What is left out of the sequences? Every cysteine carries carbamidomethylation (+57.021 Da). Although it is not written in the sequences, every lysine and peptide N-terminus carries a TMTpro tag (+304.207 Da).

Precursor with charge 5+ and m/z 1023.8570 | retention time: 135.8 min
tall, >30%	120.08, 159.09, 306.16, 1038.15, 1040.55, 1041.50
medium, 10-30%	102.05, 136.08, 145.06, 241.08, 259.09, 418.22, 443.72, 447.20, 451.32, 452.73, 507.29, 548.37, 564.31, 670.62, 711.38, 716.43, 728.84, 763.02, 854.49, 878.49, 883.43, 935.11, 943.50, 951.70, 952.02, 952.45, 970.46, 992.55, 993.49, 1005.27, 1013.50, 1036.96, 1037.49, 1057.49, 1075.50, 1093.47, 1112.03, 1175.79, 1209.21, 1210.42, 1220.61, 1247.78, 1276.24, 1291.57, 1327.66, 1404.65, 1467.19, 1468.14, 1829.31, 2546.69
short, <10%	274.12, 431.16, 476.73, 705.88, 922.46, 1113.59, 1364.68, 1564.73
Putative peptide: MAGFDGSAWDEEEEEPPDH[Oxidation]QY[Phospho]YNDFPGKEPPLGGVVDMR
Chance of being right: 45%
Lower-ranked matches: MAGFDGSAW[Oxidation]DEEEEEPPDHQY[Phospho]YNDFPGKEPPLGGVVDMR (15%); MAGFDGSAWDEEEEEP[Oxidation]PDHQY[Phospho]YNDFPGKEPPLGGVVDMR (15%); MAGFDGSAWDEEEEEPP[Oxidation]DHQY[Phospho]YNDFPGKEPPLGGVVDMR (15%)
These differ only in where the modification sits.
Source protein: SHC-transforming protein 1 (SHC1, P29353) | Observed mass: 5114.249 Da
Fragment annotation for the leading candidate: immonium W = 159.09, y2 = 306.16, b8 = 1041.50, y10 = 1040.55, immonium F = 120.08, y15 2+ = 952.02, y14 2+ = 878.49, b4 = 711.38, immonium E = 102.05, b3 = 564.31, b7-H2O = 952.45, y9 = 943.50, b6 = 883.43, int EE-H2O = 241.08, immonium Y = 136.08, b2 = 507.29, b7 = 970.46, a8 = 1013.50, int GS = 145.06, int PGKE = 716.43, int EE = 259.09, int WDE = 431.16, y24 2+ = 1564.73

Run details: In terms of species, the sample is from Homo sapiens. Sample details: strain: Panc 04.03; material: pancreatic cancer cells. Protease used: trypsin. Recorded with HCD fragmentation (instrument: Orbitrap Exploris 480).